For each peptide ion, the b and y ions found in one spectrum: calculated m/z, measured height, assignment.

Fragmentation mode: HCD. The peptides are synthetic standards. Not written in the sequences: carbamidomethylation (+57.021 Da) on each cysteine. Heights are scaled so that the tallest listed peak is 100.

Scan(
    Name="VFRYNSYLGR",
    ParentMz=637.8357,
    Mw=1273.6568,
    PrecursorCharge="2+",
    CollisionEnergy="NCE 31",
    data=[
    (175.119, 75, "y1"),
    (403.245, 50, "b3"),
    (595.320, 75, "y5"),
    (709.363, 50, "y6"),
    (767.383, 25, "b6"),
    (872.426, 100, "y7"),
    (930.447, 50, "b7"),
    (1043.531, 50, "b8"),
    (1100.552, 50, "b9")
]
)

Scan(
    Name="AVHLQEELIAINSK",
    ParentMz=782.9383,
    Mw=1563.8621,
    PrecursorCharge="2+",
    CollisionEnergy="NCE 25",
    data=[
    (147.113, 10, "y1"),
    (234.145, 15, "y2"),
    (308.172, 40, "b3"),
    (348.188, 31, "y3"),
    (421.256, 18, "b4"),
    (461.272, 8, "y4"),
    (532.309, 19, "y5"),
    (549.314, 8, "b5"),
    (552.806, 6, "b10^2"),
    (697.886, 100, "y12^2"),
    (747.420, 6, "y13^2"),
    (758.477, 8, "y7"),
    (807.400, 10, "b7"),
    (887.520, 10, "y8"),
    (920.484, 16, "b8"),
    (1016.562, 16, "y9"),
    (1033.568, 15, "b9"),
    (1104.605, 21, "b10"),
    (1144.621, 32, "y10"),
    (1217.689, 6, "b11"),
    (1257.705, 31, "y11")
]
)

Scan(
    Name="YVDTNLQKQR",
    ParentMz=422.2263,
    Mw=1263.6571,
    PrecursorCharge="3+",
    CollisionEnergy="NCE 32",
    data=[
    (175.119, 100, "y1"),
    (263.139, 6, "b2"),
    (280.169, 6, "y4^2"),
    (303.178, 26, "y2"),
    (336.711, 9, "y5^2"),
    (393.733, 21, "y6^2"),
    (431.272, 59, "y3"),
    (444.257, 35, "y7^2"),
    (501.770, 65, "y8^2"),
    (551.304, 38, "y9^2"),
    (559.331, 71, "y4"),
    (672.415, 50, "y5"),
    (786.458, 32, "y6"),
    (887.506, 15, "y7"),
    (1002.533, 12, "y8")
]
)

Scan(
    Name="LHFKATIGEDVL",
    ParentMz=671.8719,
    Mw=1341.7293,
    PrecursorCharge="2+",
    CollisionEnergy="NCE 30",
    data=[
    (132.102, 4, "y1"),
    (231.170, 9, "y2"),
    (251.150, 42, "b2"),
    (406.245, 2, "b7^2"),
    (499.277, 7, "b9^2"),
    (526.314, 4, "b4"),
    (556.790, 100, "b10^2"),
    (606.325, 12, "b11^2"),
    (615.330, 6, "y11^2"),
    (645.345, 2, "y6"),
    (698.398, 7, "b6"),
    (811.482, 8, "b7"),
    (868.504, 3, "b8"),
    (945.525, 3, "y9"),
    (997.547, 7, "b9"),
    (1092.594, 9, "y10"),
    (1112.573, 22, "b10"),
    (1211.642, 3, "b11")
]
)

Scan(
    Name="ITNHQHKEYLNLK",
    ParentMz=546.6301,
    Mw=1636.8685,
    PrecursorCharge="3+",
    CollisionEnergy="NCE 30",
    data=[
    (147.113, 21, "y1"),
    (215.139, 14, "b2"),
    (260.197, 10, "y2"),
    (366.183, 2, "b6^2"),
    (374.240, 9, "y3"),
    (430.230, 14, "b7^2"),
    (454.266, 11, "y7^2"),
    (466.241, 4, "b4"),
    (487.324, 6, "y4"),
    (494.752, 5, "b8^2"),
    (522.795, 8, "y8^2"),
    (576.283, 5, "b9^2"),
    (586.825, 5, "y9^2"),
    (594.299, 5, "b5"),
    (632.825, 8, "b10^2"),
    (650.387, 15, "y5"),
    (655.354, 30, "y10^2"),
    (689.847, 27, "b11^2"),
    (712.376, 55, "y11^2"),
    (731.358, 8, "b6"),
    (746.389, 12, "b12^2"),
    (762.900, 100, "y12^2"),
    (779.430, 27, "y6"),
    (907.525, 11, "y7"),
    (1044.584, 11, "y8")
]
)

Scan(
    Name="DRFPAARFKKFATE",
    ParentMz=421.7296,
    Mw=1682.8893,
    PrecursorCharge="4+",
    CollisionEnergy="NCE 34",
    data=[
    (148.060, 39, "y1"),
    (249.108, 12, "y2"),
    (272.135, 73, "b2"),
    (406.568, 5, "b10^3"),
    (407.720, 6, "b7^2"),
    (419.204, 100, "b3"),
    (422.572, 4, "y11^3"),
    (455.591, 6, "b11^3"),
    (479.270, 15, "b12^3"),
    (481.254, 2, "b8^2"),
    (512.953, 22, "b13^3"),
    (513.790, 1, "y8^2"),
    (545.301, 11, "b9^2"),
    (549.309, 16, "y9^2"),
    (584.827, 22, "y10^2"),
    (587.294, 4, "b5"),
    (595.309, 3, "y5"),
    (609.349, 10, "b10^2"),
    (633.354, 8, "y11^2"),
    (658.331, 1, "b6"),
    (682.883, 4, "b11^2"),
    (718.401, 5, "b12^2"),
    (723.404, 2, "y6")
]
)

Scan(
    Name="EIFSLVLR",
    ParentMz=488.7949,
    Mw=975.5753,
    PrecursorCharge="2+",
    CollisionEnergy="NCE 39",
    data=[
    (175.119, 43, "y1"),
    (243.134, 11, "b2"),
    (288.203, 21, "y2"),
    (387.271, 38, "y3"),
    (500.355, 41, "y4"),
    (587.388, 100, "y5"),
    (734.456, 98, "y6"),
    (847.540, 2, "y7")
]
)

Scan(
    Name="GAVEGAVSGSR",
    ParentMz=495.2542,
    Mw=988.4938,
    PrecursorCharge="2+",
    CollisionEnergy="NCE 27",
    data=[
    (129.066, 4, "b2"),
    (175.119, 2, "y1"),
    (228.134, 29, "b3"),
    (262.151, 1, "y2"),
    (319.172, 12, "y3"),
    (357.177, 13, "b4"),
    (381.691, 2, "y8^2"),
    (406.204, 33, "y4"),
    (414.198, 2, "b5"),
    (431.225, 13, "y9^2"),
    (485.235, 7, "b6"),
    (505.273, 29, "y5"),
    (576.310, 16, "y6"),
    (584.304, 3, "b7"),
    (633.331, 100, "y7"),
    (762.374, 73, "y8"),
    (861.442, 6, "y9")
]
)

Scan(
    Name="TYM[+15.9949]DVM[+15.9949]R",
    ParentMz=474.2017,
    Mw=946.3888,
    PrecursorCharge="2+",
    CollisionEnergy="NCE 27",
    data=[
    (175.119, 5, "y1"),
    (265.118, 26, "b2"),
    (322.154, 5, "y2"),
    (342.146, 12, "y5^2"),
    (412.154, 3, "b3"),
    (421.223, 8, "y3"),
    (423.678, 32, "y6^2"),
    (527.181, 2, "b4"),
    (536.250, 32, "y4"),
    (683.285, 100, "y5"),
    (846.348, 7, "y6")
]
)